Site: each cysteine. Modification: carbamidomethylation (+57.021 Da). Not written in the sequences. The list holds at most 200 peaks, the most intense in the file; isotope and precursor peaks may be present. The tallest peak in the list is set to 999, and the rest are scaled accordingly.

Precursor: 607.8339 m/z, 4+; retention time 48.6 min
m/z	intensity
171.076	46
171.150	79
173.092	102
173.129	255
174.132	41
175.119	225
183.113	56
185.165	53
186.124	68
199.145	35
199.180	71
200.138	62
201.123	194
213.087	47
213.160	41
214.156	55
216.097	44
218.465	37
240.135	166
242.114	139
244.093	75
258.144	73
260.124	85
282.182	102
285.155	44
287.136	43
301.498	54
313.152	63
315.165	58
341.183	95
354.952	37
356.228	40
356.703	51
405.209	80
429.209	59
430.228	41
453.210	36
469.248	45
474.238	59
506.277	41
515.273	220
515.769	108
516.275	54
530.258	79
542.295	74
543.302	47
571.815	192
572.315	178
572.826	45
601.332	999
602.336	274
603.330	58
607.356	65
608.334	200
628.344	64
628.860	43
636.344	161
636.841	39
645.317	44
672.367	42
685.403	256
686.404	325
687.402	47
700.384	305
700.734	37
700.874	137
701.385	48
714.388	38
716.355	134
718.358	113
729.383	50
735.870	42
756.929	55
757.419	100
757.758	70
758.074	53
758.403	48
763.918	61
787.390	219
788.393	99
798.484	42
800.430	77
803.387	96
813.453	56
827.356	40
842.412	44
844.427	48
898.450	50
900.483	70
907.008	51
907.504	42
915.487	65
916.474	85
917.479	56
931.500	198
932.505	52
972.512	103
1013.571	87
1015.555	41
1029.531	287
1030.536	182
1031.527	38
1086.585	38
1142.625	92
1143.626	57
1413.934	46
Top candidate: SATASAKGELLGSLLGGKADPVTER
Probability correct: 99%
Mods: none
Formula: C103H178N30O37
Explained intensity: 58%
Backbone bonds with an ion: 15 of 24
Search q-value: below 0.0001
Neutral mass: 2427.306 Da
Annotation: int(AT) 173.092, int(SL-CO) 173.129, int(SL-CO) iso1 174.132, y1 175.119, int(SL-H2O) 183.113, int(KG) 186.124, int(AK) 200.138, int(SL) 201.123, int(DP) 213.087, int(LGS-H2O) 240.135, b3-H2O 242.114, int(LGS) 258.144, b3 260.124, y2-NH3 287.136, b4-H2O 313.152, int(KGE) 315.165, int(LGGK) 356.228, y3 405.209, b11-H2O 2+ 506.277, b11 2+ 515.273, y11 2+ 571.815, y11 2+ iso1 572.315, y5 601.332, y5 iso1 602.336, parent-H2O 4+ 603.330, y12 2+ 628.344, b15 2+ 700.384, y6 716.355, y15 2+ 756.929, b17 2+ 757.419, y7 787.390, y7 iso1 788.393, b9 803.387, y16 2+ 813.453, b10-H2O 898.450, y8 915.487, b10 916.474, b10 iso1 917.479, y9 972.512, y10 1029.531, y10 iso1 1030.536, b12 1086.585, y11 1142.625, y11 iso1 1143.626

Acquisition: The sample was sourced from Streptomyces peucetius subsp. caesius. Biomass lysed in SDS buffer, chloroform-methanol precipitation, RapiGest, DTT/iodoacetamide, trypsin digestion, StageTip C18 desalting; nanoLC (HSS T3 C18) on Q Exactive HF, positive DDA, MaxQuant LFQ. Protease: trypsin. Acquisition: HCD on Q Exactive HF.